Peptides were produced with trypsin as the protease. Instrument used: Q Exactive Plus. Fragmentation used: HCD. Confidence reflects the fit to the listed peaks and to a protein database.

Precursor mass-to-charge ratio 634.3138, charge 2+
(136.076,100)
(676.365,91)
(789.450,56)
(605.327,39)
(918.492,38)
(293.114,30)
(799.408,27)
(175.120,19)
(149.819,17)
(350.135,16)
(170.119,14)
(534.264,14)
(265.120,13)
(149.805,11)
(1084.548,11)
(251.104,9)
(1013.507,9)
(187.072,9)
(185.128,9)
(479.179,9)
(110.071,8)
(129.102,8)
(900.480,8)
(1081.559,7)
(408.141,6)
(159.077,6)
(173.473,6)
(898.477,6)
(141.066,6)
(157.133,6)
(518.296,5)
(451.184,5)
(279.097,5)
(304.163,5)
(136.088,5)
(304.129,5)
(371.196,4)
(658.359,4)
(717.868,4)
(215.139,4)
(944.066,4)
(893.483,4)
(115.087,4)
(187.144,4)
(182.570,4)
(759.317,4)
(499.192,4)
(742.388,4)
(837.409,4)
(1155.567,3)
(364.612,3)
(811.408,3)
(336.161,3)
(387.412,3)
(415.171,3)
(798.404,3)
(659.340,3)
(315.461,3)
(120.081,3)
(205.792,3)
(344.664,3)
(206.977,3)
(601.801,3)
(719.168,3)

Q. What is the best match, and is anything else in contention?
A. ADYEIASK(+86.04)ER
Confidence in the match: 0.90

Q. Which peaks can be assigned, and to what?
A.
imm. Y 136.076
IA-CO internal 157.133
a(2) 159.077
y(1) 175.120
IA internal 185.128
b(2) 187.072
DY-CO internal 251.104
YE-CO internal 265.120
DY internal 279.097
YE internal 293.114
y(2) 304.163
b(3) 350.135
DYE internal 408.141
a(4) 451.184
b(4) 479.179
y(3) 518.296
y(4) 605.327
y(5)-H2O 658.359
y(5)-NH3 659.340
y(5) 676.365
y(6) 789.450
y(7)-H2O 900.480
y(7) 918.492
y(8) 1081.559

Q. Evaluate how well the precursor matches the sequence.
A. Theoretical m/z = 634.3119, thus error = +3.0 ppm.